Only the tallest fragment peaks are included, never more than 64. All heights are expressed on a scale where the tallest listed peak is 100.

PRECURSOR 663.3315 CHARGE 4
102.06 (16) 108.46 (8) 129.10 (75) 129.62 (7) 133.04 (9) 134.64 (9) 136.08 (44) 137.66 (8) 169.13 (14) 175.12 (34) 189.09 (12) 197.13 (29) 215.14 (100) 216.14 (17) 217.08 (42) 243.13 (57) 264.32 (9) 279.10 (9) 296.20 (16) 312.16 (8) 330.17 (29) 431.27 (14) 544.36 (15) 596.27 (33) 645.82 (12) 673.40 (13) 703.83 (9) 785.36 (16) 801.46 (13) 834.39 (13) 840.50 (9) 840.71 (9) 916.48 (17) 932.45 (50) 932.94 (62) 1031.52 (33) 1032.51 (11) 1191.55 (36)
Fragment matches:
215.14  a2
243.13  b2
932.45  y15^2
136.08  immonium Y
217.08  internal ES
1191.55  y9
175.12  y1
1031.52  y8
596.27  y9^2
197.13  internal PV
330.17  b3
216.14  internal SK
916.48  y7
296.20  internal PVV
102.06  immonium E
544.36  y4
431.27  y3
169.13  internal PV-28
673.40  y5
801.46  y6
834.39  y13^2
189.09  internal ES-28
133.04  immonium C(cam)
279.10  internal YD
312.16  b3-18
Ranked matches:
1. IESELSKPVVYDVC[+57.0215]DDQEIQKR (0.99)
Modifications: carbamidomethylation on C14
Mass error: +0.5 ppm
Share of listed intensity explained: 73%
Bonds covered: 12 of 21
Organism: Homo sapiens
Measured neutral mass: 2649.297 Da

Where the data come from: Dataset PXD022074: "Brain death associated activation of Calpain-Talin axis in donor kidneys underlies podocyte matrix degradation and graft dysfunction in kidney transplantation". Source organism: Homo sapiens. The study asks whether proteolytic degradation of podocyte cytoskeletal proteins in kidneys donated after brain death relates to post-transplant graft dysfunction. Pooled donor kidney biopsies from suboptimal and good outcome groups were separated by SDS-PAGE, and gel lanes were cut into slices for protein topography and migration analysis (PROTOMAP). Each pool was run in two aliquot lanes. Conditions of this sample: run type: fraction series; material: kidney cortex biopsy, pooled; fraction: gel slice 03. Protein digestion was performed with trypsin. The spectra were recorded on Q Exactive HF.